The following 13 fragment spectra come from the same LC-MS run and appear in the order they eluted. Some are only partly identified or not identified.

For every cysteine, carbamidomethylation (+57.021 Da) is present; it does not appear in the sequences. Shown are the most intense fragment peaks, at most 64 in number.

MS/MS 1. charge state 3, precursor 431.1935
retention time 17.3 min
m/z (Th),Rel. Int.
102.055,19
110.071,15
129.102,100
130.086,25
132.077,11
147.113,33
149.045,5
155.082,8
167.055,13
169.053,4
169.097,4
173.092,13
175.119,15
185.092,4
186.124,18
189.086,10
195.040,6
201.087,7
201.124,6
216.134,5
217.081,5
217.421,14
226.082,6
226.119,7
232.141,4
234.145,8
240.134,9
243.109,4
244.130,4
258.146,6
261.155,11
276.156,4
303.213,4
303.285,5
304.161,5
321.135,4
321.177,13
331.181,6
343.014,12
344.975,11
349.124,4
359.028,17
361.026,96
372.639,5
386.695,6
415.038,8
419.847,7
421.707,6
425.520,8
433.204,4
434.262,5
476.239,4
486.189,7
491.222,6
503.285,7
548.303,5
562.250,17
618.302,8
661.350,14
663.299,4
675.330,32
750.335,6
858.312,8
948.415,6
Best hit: NN[Ammonia-loss]HHEENISSK - 0.35; else N[Ammonia-loss]NHHEENISSK - 0.35
Observed mass: 1290.559 Da
Ion assignments under the best match: [(102.055, "imm E"), (110.071, "imm H"), (129.102, "y1-H2O"), (130.086, "y1-NH3"), (147.113, "y1"), (195.040, "b2-NH3"), (216.134, "y2-H2O"), (234.145, "y2"), (321.177, "y3"), (349.124, "b3"), (372.639, "b6^2"), (425.520, "precursor-NH3^3"), (434.262, "y4"), (486.189, "b4"), (548.303, "y5"), (858.312, "b7")]

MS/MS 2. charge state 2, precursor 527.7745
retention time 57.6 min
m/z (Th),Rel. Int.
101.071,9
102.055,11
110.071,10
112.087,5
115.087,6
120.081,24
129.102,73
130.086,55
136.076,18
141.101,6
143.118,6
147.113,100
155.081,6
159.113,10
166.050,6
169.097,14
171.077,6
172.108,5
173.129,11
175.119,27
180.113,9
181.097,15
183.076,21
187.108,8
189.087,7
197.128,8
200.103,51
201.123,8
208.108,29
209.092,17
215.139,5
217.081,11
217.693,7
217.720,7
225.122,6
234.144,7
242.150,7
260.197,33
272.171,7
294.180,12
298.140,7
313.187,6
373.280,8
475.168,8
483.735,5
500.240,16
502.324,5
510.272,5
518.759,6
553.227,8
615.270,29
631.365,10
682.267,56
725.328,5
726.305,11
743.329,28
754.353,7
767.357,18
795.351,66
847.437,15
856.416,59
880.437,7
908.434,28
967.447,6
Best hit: QPSE[Dehydrated]EEIIK - 0.55; else QPS[Dehydrated]EEEIIK - 0.15
Observed mass: 1053.534 Da
Ion assignments under the best match: [(101.071, "a1"), (102.055, "imm E"), (129.102, "y1-H2O"), (130.086, "y1-NH3"), (147.113, "y1"), (208.108, "b2-H2O"), (209.092, "b2-NH3"), (260.197, "y2"), (373.280, "y3"), (502.324, "y4"), (553.227, "b5"), (631.365, "y5"), (682.267, "b6"), (767.357, "a7"), (795.351, "b7"), (880.437, "a8"), (908.434, "b8")]

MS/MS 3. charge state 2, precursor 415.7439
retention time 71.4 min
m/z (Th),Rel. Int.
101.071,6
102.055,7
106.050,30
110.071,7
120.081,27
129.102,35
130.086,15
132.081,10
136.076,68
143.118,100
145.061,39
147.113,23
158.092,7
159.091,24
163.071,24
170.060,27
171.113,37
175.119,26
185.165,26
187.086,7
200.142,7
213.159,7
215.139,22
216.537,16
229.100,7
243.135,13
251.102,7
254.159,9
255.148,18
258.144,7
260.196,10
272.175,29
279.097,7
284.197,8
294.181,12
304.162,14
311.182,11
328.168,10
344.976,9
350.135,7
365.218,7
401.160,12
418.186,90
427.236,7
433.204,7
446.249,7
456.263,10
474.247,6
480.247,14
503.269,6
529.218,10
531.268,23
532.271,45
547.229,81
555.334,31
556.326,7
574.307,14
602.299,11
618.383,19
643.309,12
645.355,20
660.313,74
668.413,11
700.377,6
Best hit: KPMVVLGS - 0.70
Observed mass: 829.473 Da
Ion assignments: [(106.050, "y1"), (145.061, "y2-H2O"), (163.071, "y2"), (258.144, "y3-H2O"), (456.263, "b4"), (555.334, "b5"), (668.413, "b6")]

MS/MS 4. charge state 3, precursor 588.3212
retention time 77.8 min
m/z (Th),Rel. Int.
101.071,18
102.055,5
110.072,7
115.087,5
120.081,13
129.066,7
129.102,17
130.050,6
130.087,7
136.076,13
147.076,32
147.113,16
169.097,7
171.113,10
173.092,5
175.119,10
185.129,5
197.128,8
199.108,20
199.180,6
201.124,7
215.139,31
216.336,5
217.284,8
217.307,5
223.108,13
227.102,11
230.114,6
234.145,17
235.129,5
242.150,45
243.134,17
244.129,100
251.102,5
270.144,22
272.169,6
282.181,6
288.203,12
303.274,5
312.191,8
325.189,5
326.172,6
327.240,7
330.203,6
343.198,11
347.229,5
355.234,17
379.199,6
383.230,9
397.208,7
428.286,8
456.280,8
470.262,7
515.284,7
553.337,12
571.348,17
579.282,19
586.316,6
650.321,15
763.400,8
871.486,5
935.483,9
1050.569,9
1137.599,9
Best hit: TPALSPQRPLTTQQPQ - 0.90
Modified residues: none
Chemical formula: C76H127N23O25
Precursor mass error: +2.5 ppm
Protein: Synapsin-2 (SYN2, Q92777)
Observed mass: 1761.942 Da
Ion assignments: [(101.071, "imm Q"), (129.066, "y1-H2O"), (130.050, "y1-NH3"), (147.076, "y1"), (171.113, "a2"), (199.108, "b2"), (227.102, "y2-NH3"), (242.150, "a3"), (244.129, "y2"), (270.144, "b3"), (282.181, "int PAL"), (312.191, "int PLT"), (355.234, "a4"), (383.230, "b4"), (470.262, "b5"), (1050.569, "y9-H2O")]

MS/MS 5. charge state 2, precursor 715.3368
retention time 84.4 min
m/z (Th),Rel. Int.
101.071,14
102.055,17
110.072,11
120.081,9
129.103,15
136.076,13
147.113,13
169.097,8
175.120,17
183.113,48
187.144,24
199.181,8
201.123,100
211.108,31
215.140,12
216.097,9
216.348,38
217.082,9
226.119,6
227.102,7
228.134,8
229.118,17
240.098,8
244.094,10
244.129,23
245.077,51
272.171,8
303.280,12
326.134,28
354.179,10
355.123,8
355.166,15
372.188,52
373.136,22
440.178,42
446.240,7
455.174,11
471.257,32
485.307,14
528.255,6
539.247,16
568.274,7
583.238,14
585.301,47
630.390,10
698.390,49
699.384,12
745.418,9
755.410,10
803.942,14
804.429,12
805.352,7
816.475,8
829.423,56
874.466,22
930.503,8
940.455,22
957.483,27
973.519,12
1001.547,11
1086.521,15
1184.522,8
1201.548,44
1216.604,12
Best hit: EVDEQMLNVQN[Ammonia-loss]K - 0.75
Observed mass: 1428.659 Da
Ion assignments: [(101.071, "imm Q"), (102.055, "a1"), (129.103, "y1-H2O"), (147.113, "y1"), (201.123, "a2"), (211.108, "b2-H2O"), (217.082, "int DE-CO"), (226.119, "y2-H2O"), (227.102, "y2-NH3"), (228.134, "int LN"), (229.118, "b2"), (244.129, "y2"), (245.077, "int DE"), (326.134, "b3-H2O"), (354.179, "y3-H2O"), (355.123, "int DEQ-H2O"), (355.166, "y3-NH3"), (372.188, "y3"), (373.136, "int DEQ"), (455.174, "b4-H2O"), (471.257, "y4"), (568.274, "y5-NH3"), (583.238, "b5-H2O"), (585.301, "y5"), (698.390, "y6"), (829.423, "y7"), (940.455, "y8-NH3"), (957.483, "y8"), (1086.521, "y9"), (1184.522, "y10-NH3"), (1201.548, "y10")]

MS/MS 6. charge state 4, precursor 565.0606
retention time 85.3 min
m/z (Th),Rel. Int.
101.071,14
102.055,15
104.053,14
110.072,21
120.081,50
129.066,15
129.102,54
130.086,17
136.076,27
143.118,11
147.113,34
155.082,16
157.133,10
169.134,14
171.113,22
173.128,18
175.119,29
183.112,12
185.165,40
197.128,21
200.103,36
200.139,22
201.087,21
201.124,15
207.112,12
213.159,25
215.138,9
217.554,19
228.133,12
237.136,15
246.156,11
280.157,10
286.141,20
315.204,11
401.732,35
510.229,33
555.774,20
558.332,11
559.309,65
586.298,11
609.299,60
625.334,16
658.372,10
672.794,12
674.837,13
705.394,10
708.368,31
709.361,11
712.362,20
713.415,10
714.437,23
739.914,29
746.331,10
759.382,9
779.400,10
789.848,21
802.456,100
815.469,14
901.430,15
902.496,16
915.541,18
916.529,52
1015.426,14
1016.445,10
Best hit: VHDSAVVAPVKN[Deamidated]QGPVVPESVK - 0.75; else VHDSAVVAPVKNQ[Deamidated]GPVVPESVK - 0.10
Protein: Microtubule-associated protein 6 (MAP6, Q96JE9)
Observed mass: 2256.213 Da
Ion assignments under the best match: [(101.071, "imm Q"), (102.055, "imm E"), (110.072, "imm H"), (129.102, "y1-H2O"), (130.086, "y1-NH3"), (147.113, "y1"), (237.136, "b2"), (280.157, "y5^2"), (315.204, "y3-H2O"), (510.229, "b5"), (559.309, "y5"), (609.299, "b6"), (625.334, "int PVKN[Deamidated]QG"), (658.372, "y6"), (708.368, "b7"), (739.914, "y14^2"), (779.400, "b8")]

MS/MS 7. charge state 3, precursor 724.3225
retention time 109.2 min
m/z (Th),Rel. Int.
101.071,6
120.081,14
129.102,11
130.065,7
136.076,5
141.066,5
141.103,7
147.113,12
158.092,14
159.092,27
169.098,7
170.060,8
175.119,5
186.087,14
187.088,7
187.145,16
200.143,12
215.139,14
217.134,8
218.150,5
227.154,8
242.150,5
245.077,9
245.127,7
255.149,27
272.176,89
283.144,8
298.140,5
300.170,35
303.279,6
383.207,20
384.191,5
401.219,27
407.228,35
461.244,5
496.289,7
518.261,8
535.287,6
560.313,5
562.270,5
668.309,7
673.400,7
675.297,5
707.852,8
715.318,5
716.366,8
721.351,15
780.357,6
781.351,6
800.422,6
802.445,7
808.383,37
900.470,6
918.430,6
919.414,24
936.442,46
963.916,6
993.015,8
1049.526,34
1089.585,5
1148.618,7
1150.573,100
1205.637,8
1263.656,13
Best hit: FPAEDEFPDLSAHNN[Deamidated]HMAK - 0.35; else FPAEDEFPDLSAHN[Deamidated]NHMAK - 0.35
Observed mass: 2169.946 Da
Ion assignments under the best match: [(120.081, "imm F"), (129.102, "y1-H2O"), (147.113, "y1"), (217.134, "a2"), (218.150, "y2"), (245.127, "b2"), (562.270, "y10^2"), (668.309, "y12^2"), (675.297, "y18^3"), (715.318, "y6"), (963.916, "y17^2")]

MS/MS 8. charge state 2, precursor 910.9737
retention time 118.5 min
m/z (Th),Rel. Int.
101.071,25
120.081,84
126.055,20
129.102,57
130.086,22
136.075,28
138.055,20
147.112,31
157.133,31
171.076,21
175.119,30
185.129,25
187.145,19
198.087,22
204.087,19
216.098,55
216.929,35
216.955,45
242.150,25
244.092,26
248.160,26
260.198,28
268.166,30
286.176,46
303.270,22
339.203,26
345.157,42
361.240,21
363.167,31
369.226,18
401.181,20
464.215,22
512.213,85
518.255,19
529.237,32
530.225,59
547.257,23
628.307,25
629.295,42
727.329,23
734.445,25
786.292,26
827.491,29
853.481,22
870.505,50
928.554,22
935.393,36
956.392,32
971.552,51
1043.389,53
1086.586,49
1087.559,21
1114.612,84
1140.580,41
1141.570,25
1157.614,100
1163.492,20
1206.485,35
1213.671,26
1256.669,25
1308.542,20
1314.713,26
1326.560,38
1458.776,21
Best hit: QSFTTVADTPENLR[Deamidated]LK - 0.45; else QSFTTVADTPEN[Deamidated]LRLK - 0.40
Protein: Isoform 2 of Nebulette (NEBL, O76041-2)
Observed mass: 1819.933 Da
Ion assignments under the best match: [(101.071, "a1"), (120.081, "imm F"), (129.102, "y1-H2O"), (130.086, "y1-NH3"), (147.112, "y1"), (198.087, "b2-H2O"), (216.098, "b2"), (260.198, "y2"), (345.157, "b3-H2O"), (363.167, "b3"), (464.215, "b4"), (547.257, "b5-H2O"), (853.481, "y7-NH3"), (870.505, "y7"), (971.552, "y8"), (1086.586, "y9"), (1140.580, "y10-NH3"), (1157.614, "y10"), (1458.776, "y13")]

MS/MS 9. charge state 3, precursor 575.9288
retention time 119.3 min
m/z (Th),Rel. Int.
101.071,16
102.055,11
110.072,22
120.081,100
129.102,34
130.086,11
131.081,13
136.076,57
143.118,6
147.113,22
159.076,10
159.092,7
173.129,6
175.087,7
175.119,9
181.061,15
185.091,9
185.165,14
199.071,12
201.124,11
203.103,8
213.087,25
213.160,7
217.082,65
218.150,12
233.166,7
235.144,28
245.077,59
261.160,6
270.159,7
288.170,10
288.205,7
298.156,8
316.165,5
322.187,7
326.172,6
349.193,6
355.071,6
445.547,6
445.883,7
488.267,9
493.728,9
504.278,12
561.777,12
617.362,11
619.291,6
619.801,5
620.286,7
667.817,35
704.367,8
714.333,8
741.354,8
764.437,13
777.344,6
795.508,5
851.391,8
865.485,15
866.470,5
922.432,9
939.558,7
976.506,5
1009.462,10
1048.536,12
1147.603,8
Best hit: DEFPDLSAHNNHMAK - 0.99
Modified residues: none
Chemical formula: C73H108N22O25S
Precursor mass error: +4.0 ppm
Protein: Creatine kinase B-type (CKB, P12277)
Observed mass: 1724.765 Da
Ion assignments: [(102.055, "imm E"), (110.072, "imm H"), (120.081, "imm F"), (129.102, "y1-H2O"), (130.086, "y1-NH3"), (131.081, "int SA-CO"), (147.113, "y1"), (159.076, "int SA"), (185.091, "int PD-CO"), (201.124, "y2-NH3"), (213.087, "int PD"), (217.082, "a2"), (218.150, "y2"), (245.077, "b2"), (326.172, "int PDL"), (349.193, "y3"), (445.547, "y12^3"), (445.883, "y12^3 iso1"), (561.777, "y10^2"), (619.291, "y11^2"), (667.817, "y12^2"), (714.333, "y6"), (741.354, "y13^2"), (851.391, "y7"), (922.432, "y8"), (1009.462, "y9")]

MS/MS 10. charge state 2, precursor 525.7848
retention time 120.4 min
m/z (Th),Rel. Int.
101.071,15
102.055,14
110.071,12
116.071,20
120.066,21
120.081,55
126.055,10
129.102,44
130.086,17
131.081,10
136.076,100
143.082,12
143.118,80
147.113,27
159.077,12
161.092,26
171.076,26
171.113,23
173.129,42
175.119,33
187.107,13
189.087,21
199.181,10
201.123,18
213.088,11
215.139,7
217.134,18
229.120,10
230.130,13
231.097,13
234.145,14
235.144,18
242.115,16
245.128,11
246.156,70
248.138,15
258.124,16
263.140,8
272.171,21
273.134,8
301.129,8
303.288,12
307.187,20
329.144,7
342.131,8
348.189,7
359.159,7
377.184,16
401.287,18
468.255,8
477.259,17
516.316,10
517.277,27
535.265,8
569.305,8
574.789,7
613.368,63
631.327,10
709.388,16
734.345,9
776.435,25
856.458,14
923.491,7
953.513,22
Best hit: PPFTFLNSK - 0.90
Modified residues: none
Chemical formula: C51H75N11O13
Precursor mass error: +0.4 ppm
Protein: Myelin-associated oligodendrocyte basic protein (MOBP, Q13875)
Observed mass: 1049.555 Da
Ion assignments: [(120.081, "imm F"), (129.102, "y1-H2O"), (130.086, "y1-NH3"), (147.113, "y1"), (234.145, "y2"), (348.189, "y3"), (468.255, "y8-H2O^2"), (477.259, "y8^2"), (517.277, "precursor-NH3^2"), (709.388, "y6"), (856.458, "y7"), (953.513, "y8")]

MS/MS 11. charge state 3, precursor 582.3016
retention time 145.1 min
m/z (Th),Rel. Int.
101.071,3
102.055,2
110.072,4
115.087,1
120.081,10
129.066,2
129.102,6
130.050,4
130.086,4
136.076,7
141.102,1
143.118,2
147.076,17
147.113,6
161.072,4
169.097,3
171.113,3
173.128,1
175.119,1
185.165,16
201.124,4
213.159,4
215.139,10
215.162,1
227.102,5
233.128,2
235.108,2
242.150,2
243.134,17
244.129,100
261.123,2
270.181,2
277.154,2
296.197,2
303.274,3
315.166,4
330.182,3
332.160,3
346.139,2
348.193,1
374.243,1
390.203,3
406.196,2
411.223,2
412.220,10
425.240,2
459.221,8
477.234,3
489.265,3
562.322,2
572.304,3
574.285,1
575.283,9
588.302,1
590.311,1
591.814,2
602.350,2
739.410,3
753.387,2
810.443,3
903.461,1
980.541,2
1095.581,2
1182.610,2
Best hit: TLVTFSDERRTYGAK picked at isotope +1 - 0.40
Observed mass: 1743.883 Da (M+1 peak)
Ion assignments: [(102.055, "imm E"), (120.081, "imm F"), (129.102, "y1-H2O"), (130.086, "y1-NH3"), (136.076, "imm Y"), (147.113, "y1"), (201.124, "y2-NH3"), (215.139, "b2"), (296.197, "b3-H2O"), (348.193, "y6^2"), (562.322, "b5"), (980.541, "y8"), (1182.610, "y10")]

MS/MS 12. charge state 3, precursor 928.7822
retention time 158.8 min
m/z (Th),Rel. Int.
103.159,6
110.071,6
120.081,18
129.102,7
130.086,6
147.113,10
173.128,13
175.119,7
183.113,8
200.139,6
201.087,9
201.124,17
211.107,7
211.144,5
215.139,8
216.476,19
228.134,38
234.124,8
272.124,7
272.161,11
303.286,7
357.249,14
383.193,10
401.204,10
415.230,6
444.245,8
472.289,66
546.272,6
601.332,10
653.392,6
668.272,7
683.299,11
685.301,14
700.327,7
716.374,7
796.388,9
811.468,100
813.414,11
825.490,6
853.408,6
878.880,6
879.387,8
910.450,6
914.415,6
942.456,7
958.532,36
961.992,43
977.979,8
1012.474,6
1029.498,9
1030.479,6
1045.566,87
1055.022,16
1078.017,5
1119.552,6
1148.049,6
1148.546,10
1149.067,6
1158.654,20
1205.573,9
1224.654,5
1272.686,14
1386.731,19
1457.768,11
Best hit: LNFN[Deamidated]GEGEPEELMVDNWRPAQPLK - 0.40
Observed mass: 2783.325 Da
Ion assignments: [(120.081, "imm F"), (129.102, "y1-H2O"), (130.086, "y1-NH3"), (147.113, "y1"), (200.139, "a2"), (211.107, "b2-NH3"), (228.134, "b2"), (357.249, "y3"), (653.392, "y6"), (961.992, "y16^2"), (1055.022, "y18^2"), (1119.552, "y19^2"), (1148.049, "y20^2"), (1148.546, "y20^2 iso1"), (1205.573, "y21^2"), (1224.654, "y10")]

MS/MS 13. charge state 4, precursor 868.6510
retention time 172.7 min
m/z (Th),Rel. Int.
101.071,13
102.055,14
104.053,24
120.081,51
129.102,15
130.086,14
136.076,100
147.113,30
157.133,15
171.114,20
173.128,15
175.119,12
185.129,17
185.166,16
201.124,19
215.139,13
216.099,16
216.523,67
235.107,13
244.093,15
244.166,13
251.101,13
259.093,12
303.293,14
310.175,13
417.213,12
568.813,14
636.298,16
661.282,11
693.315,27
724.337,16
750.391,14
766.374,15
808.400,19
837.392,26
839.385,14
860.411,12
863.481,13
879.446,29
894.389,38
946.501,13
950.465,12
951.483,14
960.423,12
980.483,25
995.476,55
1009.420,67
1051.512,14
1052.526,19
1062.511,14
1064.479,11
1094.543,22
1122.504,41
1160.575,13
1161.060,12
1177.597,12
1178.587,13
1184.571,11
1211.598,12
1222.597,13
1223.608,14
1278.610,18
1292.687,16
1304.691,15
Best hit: LAYSSAMLSSAESSLDFSQSSSLLN[Deamidated]GGSGPGGDYK - 0.90
Modified residues: deamidation on N25
Chemical formula: C147H227N37O58S
Precursor mass error: +2.2 ppm
Protein: Neurofilament medium polypeptide (NEFM, P07197)
Observed mass: 3470.575 Da
Ion assignments: [(101.071, "imm Q"), (102.055, "imm E"), (104.053, "imm M"), (120.081, "imm F"), (129.102, "y1-H2O"), (130.086, "y1-NH3"), (136.076, "imm Y"), (147.113, "y1"), (157.133, "a2"), (185.129, "b2"), (310.175, "y2"), (417.213, "b4-H2O"), (636.298, "y6"), (693.315, "y7"), (724.337, "b7"), (894.389, "y10"), (1009.420, "y11"), (1122.504, "y12")]

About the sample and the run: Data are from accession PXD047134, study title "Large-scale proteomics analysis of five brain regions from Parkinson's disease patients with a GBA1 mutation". organism=Homo sapiens. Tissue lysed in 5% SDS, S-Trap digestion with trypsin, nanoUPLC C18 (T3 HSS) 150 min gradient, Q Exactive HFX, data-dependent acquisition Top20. The peptides result from digestion with trypsin. The experiment used HCD for fragmentation.